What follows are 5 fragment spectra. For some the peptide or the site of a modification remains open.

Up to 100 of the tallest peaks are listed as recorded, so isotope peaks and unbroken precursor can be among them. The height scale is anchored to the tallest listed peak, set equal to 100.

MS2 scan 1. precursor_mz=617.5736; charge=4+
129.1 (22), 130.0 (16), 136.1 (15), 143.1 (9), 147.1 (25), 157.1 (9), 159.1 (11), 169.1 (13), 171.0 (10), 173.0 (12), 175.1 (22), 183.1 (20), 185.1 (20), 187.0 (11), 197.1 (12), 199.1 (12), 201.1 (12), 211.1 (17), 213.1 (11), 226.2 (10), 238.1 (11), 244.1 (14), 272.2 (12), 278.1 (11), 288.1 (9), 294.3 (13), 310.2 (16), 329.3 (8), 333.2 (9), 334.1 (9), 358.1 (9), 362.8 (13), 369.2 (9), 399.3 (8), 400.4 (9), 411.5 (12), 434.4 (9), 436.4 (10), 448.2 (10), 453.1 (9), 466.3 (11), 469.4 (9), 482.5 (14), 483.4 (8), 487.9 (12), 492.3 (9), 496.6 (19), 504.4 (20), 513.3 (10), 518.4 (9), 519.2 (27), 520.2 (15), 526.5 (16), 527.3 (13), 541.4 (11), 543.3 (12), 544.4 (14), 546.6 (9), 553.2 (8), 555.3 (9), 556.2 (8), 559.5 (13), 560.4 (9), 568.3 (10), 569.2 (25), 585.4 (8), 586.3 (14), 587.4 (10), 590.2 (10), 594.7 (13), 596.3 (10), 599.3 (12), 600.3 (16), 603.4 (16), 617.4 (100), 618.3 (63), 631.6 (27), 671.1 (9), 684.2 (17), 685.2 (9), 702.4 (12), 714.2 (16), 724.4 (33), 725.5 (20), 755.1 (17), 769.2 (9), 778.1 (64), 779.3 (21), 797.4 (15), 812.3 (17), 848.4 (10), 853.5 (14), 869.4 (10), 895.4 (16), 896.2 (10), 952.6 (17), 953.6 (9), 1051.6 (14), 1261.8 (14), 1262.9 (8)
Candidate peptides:
1. RSS(+79.97)SGEAGTPPVPIVVEPARPGVK - 55%
2. RSSS(+79.97)GEAGTPPVPIVVEPARPGVK - 25%
3. RS(+79.97)SSGEAGTPPVPIVVEPARPGVK - 15%
Same sequence; the site is what is uncertain.
Protein's organism: Mus musculus
Explained peaks (first sequence): y15++ (778.1) | y7 (724.4) | y15+++ (519.2) | y12++ (631.6) | y1 (147.1) | a1 or y1-H2O (129.1) | y7 isotope (725.5) | y9 (952.6) | b8 (812.3) | b6 (684.2) | b13-H3PO4++ (603.4) | y10++ (526.5) | b9-H2O (895.4) | y12 (1261.8) | y8 (853.5) | y10 (1051.6) | b2 (244.1) | b6-H3PO4 (586.3) | b5++ (278.1) | b9-H2O isotope (896.2) | b2-H2O (226.2) | b6 isotope (685.2) | y9 isotope (953.6) | b3-H3PO4++ (157.1) | b7-H3PO4++ (329.3) | y12 isotope (1262.9)

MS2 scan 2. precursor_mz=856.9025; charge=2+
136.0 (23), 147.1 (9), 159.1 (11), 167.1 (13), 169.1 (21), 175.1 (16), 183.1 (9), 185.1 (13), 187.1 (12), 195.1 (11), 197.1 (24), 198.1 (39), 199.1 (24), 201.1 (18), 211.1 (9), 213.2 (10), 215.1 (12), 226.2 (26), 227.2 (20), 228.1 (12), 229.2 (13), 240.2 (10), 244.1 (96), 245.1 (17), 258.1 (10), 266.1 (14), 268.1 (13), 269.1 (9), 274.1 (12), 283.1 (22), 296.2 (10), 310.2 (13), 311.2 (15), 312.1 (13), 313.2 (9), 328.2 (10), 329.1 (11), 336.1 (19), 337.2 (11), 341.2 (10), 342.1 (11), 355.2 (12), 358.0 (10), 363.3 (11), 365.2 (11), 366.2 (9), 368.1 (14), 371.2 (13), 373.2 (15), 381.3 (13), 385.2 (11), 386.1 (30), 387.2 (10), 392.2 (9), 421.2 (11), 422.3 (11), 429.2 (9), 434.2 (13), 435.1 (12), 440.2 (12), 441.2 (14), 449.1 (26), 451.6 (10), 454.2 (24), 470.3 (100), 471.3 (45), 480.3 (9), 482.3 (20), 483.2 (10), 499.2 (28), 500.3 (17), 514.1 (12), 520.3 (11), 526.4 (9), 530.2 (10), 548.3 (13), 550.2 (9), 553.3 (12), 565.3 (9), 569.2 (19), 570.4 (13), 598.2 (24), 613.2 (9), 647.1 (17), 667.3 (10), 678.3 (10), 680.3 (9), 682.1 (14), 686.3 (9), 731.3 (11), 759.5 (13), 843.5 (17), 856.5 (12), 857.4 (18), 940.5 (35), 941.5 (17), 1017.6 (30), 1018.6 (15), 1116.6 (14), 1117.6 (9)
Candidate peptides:
1. GMNT(+79.97)LVGYDLVPEPK - 99%
Molecular formula: C73H118N17O26PS | Protein's organism: Mus musculus
Explained peaks: y4 (470.3) | y2 (244.1) | b4-H3PO4 (386.1) | y9 (1017.6) | b5-H3PO4 (499.2) | y2-H2O (226.2) | b6-H3PO4 (598.2) | imm(Y) (136.0) | y5 or a5 (569.2) | y9 isotope (1018.6) | y3 (373.2) | y10 (1116.6) | b6-H2O (678.3) | b4-H3PO4 isotope (387.2) | y1 (147.1) | y10 isotope (1117.6)

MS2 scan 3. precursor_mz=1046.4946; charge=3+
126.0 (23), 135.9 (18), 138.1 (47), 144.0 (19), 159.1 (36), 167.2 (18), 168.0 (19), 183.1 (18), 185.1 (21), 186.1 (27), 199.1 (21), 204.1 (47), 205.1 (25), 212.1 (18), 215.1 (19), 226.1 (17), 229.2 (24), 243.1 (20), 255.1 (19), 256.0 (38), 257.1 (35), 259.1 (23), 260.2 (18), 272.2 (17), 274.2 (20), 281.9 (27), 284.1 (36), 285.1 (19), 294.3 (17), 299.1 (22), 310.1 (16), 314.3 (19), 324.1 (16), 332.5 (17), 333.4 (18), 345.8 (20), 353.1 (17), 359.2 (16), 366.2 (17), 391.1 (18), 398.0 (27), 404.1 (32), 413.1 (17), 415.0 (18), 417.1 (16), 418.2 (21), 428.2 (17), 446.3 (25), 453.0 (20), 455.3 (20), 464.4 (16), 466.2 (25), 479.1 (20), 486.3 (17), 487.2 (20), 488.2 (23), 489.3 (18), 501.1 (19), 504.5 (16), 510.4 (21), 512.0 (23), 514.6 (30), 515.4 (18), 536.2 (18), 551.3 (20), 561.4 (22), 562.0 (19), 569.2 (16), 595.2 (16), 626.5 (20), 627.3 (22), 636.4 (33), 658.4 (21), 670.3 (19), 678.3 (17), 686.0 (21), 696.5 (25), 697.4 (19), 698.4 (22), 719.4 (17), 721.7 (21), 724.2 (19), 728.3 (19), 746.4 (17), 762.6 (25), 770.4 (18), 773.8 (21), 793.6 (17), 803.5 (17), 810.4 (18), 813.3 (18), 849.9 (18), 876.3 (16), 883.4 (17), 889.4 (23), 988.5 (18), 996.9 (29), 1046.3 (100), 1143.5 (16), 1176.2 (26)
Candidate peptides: not identified

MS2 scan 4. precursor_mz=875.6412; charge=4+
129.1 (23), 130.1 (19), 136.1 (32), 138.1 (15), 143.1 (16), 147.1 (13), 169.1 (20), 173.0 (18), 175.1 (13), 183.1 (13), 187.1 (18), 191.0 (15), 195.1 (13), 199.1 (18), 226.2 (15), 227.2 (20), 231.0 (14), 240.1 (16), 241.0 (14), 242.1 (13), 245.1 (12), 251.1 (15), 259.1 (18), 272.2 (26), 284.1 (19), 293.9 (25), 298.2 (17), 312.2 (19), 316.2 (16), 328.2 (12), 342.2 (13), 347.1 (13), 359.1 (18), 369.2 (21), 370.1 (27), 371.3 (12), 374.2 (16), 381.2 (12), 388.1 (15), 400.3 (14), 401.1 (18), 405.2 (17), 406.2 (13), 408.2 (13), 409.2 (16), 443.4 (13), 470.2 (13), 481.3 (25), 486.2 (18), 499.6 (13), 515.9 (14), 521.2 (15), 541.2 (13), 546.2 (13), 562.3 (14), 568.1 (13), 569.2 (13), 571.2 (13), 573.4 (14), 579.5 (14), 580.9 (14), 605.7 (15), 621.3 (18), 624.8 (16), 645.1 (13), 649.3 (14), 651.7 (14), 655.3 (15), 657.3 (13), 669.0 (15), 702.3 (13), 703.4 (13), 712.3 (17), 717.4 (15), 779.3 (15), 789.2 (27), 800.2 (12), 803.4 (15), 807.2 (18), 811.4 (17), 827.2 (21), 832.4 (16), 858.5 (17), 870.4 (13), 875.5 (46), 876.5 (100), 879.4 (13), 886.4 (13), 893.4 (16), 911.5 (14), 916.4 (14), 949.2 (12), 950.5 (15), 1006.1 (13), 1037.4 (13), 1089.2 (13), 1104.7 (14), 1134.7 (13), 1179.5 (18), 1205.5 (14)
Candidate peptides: unidentified

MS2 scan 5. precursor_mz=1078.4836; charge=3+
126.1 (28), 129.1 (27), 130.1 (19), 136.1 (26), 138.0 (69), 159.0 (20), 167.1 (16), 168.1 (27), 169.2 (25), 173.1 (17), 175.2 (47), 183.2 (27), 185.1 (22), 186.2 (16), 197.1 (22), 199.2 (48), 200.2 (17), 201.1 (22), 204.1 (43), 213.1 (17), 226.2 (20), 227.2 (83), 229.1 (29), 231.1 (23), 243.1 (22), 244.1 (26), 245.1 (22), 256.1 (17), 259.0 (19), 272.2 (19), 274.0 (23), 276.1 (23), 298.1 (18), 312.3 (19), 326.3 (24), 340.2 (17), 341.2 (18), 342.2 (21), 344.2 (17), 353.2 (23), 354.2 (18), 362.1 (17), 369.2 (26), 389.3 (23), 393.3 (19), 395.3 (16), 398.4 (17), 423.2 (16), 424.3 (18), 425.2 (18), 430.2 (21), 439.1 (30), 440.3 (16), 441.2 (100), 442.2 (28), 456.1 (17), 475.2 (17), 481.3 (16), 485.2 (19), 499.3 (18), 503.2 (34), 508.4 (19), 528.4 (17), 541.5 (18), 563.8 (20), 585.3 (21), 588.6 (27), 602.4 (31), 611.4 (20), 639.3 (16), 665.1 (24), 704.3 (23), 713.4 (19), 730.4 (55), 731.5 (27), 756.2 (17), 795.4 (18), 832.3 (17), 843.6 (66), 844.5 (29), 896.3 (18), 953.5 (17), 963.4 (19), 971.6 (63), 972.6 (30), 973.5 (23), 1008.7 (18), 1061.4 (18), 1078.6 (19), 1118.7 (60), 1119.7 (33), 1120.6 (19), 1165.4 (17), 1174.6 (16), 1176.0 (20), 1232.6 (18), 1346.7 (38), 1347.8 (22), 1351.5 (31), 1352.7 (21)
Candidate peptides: unidentified

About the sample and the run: The sample is from Mus musculus. Instrument: Orbitrap Fusion Lumos. Fragment m/z values are accurate only to about 0.5.